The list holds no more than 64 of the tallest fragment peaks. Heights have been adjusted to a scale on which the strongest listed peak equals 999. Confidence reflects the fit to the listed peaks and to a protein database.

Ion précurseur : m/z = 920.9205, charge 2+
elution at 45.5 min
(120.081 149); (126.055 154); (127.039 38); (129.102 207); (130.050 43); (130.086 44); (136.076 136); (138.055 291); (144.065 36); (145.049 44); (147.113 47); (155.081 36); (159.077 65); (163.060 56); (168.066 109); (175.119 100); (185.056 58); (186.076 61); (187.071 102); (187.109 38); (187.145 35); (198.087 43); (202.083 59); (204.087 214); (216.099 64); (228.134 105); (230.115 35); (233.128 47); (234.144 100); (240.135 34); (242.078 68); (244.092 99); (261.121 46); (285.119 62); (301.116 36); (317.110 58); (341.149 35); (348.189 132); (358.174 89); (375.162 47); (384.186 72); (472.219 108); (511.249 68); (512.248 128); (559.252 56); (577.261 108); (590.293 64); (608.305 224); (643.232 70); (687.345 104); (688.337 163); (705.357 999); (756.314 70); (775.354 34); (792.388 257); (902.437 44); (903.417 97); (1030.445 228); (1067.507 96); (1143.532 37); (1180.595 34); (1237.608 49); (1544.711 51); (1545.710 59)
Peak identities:
147.11 → y1 +K
234.14 → y2 +S
348.19 → y3 +N
511.25 → y4 +Y
608.31 → y5 +P
705.36 → y6 +P
792.39 → y7 +S
1067.51 → y9 +FQ
1180.60 → y10 +L
1237.61 → y11 +G
317.11 → b4
129.10 → y1-H2O
130.09 → y1-NH3
590.29 → y5-H2O
687.35 → y6-H2O
688.34 → y6-NH3
775.35 → y7-NH3
902.44 → y8-H2O
903.42 → y8-NH3
185.06 → b2-H2O
242.08 → b3-H2O
643.23 → b8-H2O
756.31 → b9-H2O
159.08 → internal GT
187.07 → internal GE
198.09 → internal QS-H2O
202.08 → internal NS
216.10 → internal QS
233.13 → internal PY-CO
244.09 → internal GGE
261.12 → internal PY
301.12 → internal GGEG
358.17 → internal PPY
472.22 → internal PPYN
559.25 → internal PPYNS
120.08 → F immonium
136.08 → Y immonium
Ranked matches:
- DSGGEGTGLFQSPPYNSK, 99%
Modified residues: none
Molecular formula: C79H117N21O30
Backbone bonds with an ion: 11 of 17
Precursor neutral mass: 1839.826 Da
Order not shown by the fragments: D1-G4, E5-T7, F10-Q11

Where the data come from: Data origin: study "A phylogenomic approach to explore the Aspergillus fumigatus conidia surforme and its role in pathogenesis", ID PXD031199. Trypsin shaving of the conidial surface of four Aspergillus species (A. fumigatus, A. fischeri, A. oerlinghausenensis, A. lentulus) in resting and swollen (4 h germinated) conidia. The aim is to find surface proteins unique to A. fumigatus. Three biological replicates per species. Experimental condition: material: conidial surface peptides (trypsin shaving); medium: potato dextrose agar. The protease used was trypsin. Instrument of acquisition: Q Exactive HF.